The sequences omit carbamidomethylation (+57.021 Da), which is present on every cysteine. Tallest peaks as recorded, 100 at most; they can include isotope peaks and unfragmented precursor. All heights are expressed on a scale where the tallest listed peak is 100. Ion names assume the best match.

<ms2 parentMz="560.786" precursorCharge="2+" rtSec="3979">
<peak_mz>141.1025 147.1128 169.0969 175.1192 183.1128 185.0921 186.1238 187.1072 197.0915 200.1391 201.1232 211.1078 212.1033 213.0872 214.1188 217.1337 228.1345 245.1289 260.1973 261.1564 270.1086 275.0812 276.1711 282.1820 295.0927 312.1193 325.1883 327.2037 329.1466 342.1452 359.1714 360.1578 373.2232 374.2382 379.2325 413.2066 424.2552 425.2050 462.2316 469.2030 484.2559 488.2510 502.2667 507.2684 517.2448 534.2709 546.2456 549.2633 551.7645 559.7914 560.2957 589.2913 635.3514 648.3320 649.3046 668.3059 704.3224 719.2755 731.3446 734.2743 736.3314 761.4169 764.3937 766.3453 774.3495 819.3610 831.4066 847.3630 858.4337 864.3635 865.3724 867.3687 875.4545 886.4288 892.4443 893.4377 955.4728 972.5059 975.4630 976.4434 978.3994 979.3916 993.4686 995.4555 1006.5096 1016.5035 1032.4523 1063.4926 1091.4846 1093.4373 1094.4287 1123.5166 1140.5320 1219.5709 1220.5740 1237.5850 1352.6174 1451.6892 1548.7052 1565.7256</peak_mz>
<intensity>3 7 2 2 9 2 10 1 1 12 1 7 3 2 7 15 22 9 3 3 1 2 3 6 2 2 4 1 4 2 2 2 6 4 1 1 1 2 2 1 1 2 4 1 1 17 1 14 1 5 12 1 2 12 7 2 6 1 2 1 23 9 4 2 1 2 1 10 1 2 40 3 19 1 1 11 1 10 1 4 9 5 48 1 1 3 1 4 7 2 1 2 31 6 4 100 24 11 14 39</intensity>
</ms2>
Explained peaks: {"228.13": "b2", "200.14": "a2", "893.44": "y7", "147.11": "y1", "211.11": "b2-NH3", "764.39": "y6", "374.24": "y3", "261.16": "y2", "635.35": "y5"}
Candidates, best first:
- NLEENFLNK - strong
Modified residues: none
Elemental formula: C49H77N13O17
Calculated monoisotopic mass: 1119.5560 Da
Backbone bonds with an ion: 6 of 8
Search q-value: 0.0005

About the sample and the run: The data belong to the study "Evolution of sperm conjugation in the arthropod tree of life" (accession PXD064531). Conditions of this sample: organism: Cuerna striata; material: spermatostyles (pooled from several males); extract: SDS-PAGE gel slice, in-gel tryptic digest; fraction: gel slice 3. Digestion enzyme: trypsin. Mass spectrometer: Orbitrap Fusion Lumos.